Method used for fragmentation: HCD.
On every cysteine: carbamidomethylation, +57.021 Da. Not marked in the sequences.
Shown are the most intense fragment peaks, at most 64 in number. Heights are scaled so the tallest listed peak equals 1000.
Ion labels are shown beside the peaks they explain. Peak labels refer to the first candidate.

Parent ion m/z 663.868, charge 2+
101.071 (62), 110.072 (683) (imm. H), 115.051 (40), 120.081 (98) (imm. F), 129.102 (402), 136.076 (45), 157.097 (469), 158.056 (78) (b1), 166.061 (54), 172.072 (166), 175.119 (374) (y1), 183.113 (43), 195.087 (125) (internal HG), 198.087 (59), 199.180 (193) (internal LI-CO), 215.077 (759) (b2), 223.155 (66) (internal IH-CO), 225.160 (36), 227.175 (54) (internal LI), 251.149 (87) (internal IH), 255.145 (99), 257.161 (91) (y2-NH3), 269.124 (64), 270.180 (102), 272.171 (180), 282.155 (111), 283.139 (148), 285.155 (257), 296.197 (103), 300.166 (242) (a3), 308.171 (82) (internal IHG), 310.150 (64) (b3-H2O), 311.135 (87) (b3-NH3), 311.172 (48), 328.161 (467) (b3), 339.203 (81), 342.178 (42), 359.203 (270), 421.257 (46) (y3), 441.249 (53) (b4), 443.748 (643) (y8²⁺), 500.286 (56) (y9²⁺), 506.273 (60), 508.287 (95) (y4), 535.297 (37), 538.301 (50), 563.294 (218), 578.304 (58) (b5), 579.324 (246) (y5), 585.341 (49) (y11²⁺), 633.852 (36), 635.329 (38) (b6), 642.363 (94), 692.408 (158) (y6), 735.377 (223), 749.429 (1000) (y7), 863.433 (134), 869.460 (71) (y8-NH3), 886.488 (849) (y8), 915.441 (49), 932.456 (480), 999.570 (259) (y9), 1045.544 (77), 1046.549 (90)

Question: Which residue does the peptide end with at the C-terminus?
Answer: Arginine [R].

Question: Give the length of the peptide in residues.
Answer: It contains 12 residues.

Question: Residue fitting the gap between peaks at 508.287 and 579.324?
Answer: The gap is 71.037, which matches alanine (A), residue mass 71.037.

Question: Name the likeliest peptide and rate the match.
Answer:
1. [Carbamyl]-NGLIHGIASFVR	99%